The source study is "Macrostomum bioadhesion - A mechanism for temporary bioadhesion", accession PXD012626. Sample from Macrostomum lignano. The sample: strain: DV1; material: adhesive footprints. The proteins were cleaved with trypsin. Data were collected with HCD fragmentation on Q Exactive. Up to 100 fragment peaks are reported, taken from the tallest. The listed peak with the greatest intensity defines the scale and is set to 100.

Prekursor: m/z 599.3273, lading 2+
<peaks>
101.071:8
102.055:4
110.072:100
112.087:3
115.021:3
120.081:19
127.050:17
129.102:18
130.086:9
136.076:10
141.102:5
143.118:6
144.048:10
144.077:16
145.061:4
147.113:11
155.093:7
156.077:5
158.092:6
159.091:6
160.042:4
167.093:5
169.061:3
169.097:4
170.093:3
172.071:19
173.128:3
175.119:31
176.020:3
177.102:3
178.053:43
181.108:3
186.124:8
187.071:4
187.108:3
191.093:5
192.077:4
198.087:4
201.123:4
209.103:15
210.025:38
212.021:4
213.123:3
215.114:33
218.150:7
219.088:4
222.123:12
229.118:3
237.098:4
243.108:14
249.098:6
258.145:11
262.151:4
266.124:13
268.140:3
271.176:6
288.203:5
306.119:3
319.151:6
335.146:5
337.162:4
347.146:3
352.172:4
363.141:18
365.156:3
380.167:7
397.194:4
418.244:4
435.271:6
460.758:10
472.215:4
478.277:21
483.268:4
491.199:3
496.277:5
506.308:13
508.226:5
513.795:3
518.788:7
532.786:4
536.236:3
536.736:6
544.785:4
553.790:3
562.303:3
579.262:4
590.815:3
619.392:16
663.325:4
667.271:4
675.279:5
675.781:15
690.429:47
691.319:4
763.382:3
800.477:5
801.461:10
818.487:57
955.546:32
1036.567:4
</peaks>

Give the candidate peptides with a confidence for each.
1. [+57.0215]-NAHQALAFLR [90%]

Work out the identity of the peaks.
- 110.072: imm(H)
- 818.487: y7
- 690.429: y6
- 215.114: a2
- 955.546: y8
- 175.119: y1
- 478.277: y8++
- 120.081: imm(F)
- 172.071: b1
- 363.141: b3-NH3
- 144.077: a1
- 619.392: y5
- 209.103: AH internal
- 243.108: b2
- 266.124: HQ internal
- 506.308: y4
- 801.461: y7-NH3
- 101.071: imm(Q)
- 380.167: b3
- 158.092: y1-NH3
- 271.176: y2-NH3
- 435.271: y3
- 508.226: b4
- 288.203: y2
- 579.262: b5
- 337.162: AHQ internal
- 352.172: a3
- 418.244: y3-NH3
- 112.087: imm(R-NH3)
- 763.382: b7
- 181.108: AH-CO internal
- 513.795: y9++
- 590.815: p-NH3++
- 491.199: b4-NH3

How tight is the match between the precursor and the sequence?
A theoretical m/z of 599.3280 puts the error at -1.2 ppm.

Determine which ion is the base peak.
m/z 110.072 corresponds to imm(H), i.e. the immonium ion of histidine.